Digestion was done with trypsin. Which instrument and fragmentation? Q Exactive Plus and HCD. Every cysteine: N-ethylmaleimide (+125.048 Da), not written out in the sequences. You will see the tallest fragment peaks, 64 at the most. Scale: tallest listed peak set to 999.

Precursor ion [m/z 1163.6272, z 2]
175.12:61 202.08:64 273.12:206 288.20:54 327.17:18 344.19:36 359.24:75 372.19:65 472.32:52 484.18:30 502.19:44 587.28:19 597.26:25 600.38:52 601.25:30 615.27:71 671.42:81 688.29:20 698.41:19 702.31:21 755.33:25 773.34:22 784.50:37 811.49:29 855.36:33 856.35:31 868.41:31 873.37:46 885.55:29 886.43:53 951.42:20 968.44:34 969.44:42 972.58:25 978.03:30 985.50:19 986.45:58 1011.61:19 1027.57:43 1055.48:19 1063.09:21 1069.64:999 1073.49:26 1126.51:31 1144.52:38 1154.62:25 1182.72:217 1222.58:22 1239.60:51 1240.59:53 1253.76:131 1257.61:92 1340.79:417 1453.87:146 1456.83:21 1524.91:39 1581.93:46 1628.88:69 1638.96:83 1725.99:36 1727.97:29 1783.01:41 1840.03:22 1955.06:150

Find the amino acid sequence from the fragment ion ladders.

Since the precursor at m/z 1163.6272 has charge 2+, its neutral mass is 2325.240 Da.

y-ion ladder, read starting at the C-terminus, from H2O plus a proton (19.018):
y1 175.12: +156.10 = R
y2 288.20: +113.08 = L/I
y3 359.24: +71.04 = A
y4 472.32: +113.08 = L/I
y5 600.38: +128.06 = Q
y6 671.42: +71.04 = A
y7 784.50: +113.08 = L/I
y8 885.55: +101.05 = T
y9 972.58: +87.03 = S
y10 1069.64: +97.06 = P
y11 1182.72: +113.08 = L/I
y12 1253.76: +71.04 = A
y13 1340.79: +87.03 = S
y14 1453.87: +113.08 = L/I
y15 1524.91: +71.04 = A
y16 1581.93: +57.02 = G
y17 1638.96: +57.03 = G
y18 1725.99: +87.03 = S
y19 1783.01: +57.02 = G
y20 1840.03: +57.02 = G
y21 1955.06: +115.03 = a mass that would fit D
From the final y ion to the full peptide (MH+): 371.19 = residues not identified by this step

The b-ion series, read from the N-terminus, with a start of 1.007 (one proton):
b2 202.08: +201.07 = maybe N + S; order not shown
b3 273.12: +71.04 = A
b4 372.19: +99.07 = V
b(n) 601.25: +229.06 = maybe D + N; order not shown
b(n) 688.29: +87.04 = S
b(n) 873.37: +185.08 = maybe A + N, or G + Q; order not shown
b(n) 986.45: +113.08 = L/I
b(n) 1073.49: +87.04 = S
b(n) 1144.52: +71.03 = A
b(n) 1257.61: +113.09 = L/I

Result: [201.07 Da]AV[115.03 Da]GGSGGALSALPSTLAQLALR, incomplete where a mass is shown. Mass does not tell L from I, so L stands for either.

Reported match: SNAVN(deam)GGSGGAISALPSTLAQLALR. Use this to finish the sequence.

201.07 = SN (calculated 201.075)
115.03 = N(deam) (calculated 115.027)
Whole peptide: calculated 2325.229 Da, measured 2325.240.

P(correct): 99%
Ions assigned: y1 at 175.12 | b2 at 202.08 | b3 at 273.12 | y2 at 288.20 | a4 at 344.19 | y3 at 359.24 | b4 at 372.19 | y4 at 472.32 | y5 at 600.38 | b7 at 601.25 | y6 at 671.42 | b8 at 688.29 | y7 at 784.50 | b11-H2O at 855.36 | b11-NH3 at 856.35 | b11 at 873.37 | y8 at 885.55 | b12-H2O at 968.44 | b12-NH3 at 969.44 | y9 at 972.58 | y21++ at 978.03 | b12 at 986.45 | y22++ at 1027.57 | b13-H2O at 1055.48 | y23++ at 1063.09 | y10 at 1069.64 | b13 at 1073.49 | b14-H2O at 1126.51 | b14 at 1144.52 | p-H2O++ at 1154.62 | y11 at 1182.72 | b15-H2O at 1239.60 | b15-NH3 at 1240.59 | y12 at 1253.76 | b15 at 1257.61 | y13 at 1340.79 | y14 at 1453.87 | y15 at 1524.91 | y16 at 1581.93 | y17 at 1638.96 | y18 at 1725.99 | y19 at 1783.01 | y20 at 1840.03 | y21 at 1955.06